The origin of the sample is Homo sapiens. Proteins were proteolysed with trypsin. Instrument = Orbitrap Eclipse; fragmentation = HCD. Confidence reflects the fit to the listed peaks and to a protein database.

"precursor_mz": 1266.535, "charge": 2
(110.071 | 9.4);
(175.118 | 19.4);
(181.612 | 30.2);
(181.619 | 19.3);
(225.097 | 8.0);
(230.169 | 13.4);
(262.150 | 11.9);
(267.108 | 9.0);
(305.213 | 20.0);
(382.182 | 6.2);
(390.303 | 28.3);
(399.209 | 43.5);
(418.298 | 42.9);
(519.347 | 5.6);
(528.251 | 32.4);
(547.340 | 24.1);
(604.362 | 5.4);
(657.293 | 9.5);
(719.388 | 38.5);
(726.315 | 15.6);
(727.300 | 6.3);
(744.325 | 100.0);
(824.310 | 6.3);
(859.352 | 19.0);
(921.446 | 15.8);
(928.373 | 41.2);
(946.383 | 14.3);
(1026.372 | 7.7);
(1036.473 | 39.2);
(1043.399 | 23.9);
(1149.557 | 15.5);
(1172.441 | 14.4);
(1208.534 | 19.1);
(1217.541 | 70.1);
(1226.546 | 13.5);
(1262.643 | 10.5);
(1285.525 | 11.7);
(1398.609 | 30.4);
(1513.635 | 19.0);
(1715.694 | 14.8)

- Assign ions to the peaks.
  110.07 (immonium H), 175.12 (y1), 225.10 (internal-HS), 262.15 (y2), 267.11 (internal-EH), 305.21 (intact tag), 382.18 (y3-NH3), 390.30 (a1), 399.21 (y3), 418.30 (b1), 519.35 (a2), 528.25 (y4), 547.34 (b2), 604.36 (b3), 657.29 (y5), 719.39 (b4), 726.32 (y6-H2O), 727.30 (y6-NH3), 744.33 (y6), 859.35 (y7), 921.45 (b6), 928.37 (y8-H3PO4), 1036.47 (b7), 1043.40 (y9-H3PO4), 1149.56 (b8), 1172.44 (y10-H3PO4), 1217.54 (prec-H3PO4^2), 1262.64 (b9), 1285.53 (y11-H3PO4), 1398.61 (y12-H3PO4), 1513.64 (y13-H3PO4), 1715.69 (y15-H3PO4)

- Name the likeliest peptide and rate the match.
  [+304.2071]-LEGDSDDLLEDS[+79.9663]DSEEHSR (99%)

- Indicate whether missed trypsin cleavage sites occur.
  No, none.

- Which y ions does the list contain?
  y1, y2, y3, y4, y5, y6 and y7.

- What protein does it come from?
  Dual E2 ubiquitin-conjugating enzyme/E3 ubiquitin-protein ligase BIRC6 (BIRC6, Q9NR09), residues 469 to 487.